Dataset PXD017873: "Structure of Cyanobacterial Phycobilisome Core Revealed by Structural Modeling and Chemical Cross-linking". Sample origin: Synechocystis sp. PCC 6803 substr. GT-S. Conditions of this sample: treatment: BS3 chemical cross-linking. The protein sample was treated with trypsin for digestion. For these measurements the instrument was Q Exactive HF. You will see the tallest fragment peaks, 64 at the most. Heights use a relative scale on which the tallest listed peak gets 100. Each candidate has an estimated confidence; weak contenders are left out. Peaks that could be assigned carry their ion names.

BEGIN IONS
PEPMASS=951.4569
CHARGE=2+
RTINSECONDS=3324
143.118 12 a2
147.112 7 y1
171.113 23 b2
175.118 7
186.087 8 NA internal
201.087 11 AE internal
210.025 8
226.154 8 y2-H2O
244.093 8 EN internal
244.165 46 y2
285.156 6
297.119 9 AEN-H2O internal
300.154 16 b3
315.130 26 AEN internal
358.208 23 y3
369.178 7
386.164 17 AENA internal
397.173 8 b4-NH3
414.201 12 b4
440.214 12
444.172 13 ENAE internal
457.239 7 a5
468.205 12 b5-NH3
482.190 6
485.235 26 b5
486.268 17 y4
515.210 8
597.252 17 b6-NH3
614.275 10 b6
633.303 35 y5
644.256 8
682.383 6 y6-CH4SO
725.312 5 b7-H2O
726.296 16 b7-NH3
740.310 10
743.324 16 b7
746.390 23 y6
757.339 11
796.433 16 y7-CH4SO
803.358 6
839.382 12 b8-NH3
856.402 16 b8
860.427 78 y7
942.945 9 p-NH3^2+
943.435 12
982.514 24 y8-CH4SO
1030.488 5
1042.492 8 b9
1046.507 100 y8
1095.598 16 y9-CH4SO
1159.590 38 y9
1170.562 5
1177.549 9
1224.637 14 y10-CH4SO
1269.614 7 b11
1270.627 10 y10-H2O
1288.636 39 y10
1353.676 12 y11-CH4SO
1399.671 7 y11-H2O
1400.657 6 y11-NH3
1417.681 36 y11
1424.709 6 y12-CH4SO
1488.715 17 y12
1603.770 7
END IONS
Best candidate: VAENAEELWNLM[Oxidation]QNPK [very high, 99%]
Modifications: oxidation on M12; Molecular formula: C82H128N22O28S; Error: +0.2 ppm; Intensity explained: 88%; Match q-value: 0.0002; Precursor neutral mass: 1900.899 Da; Stretches of unproven order: V1-A2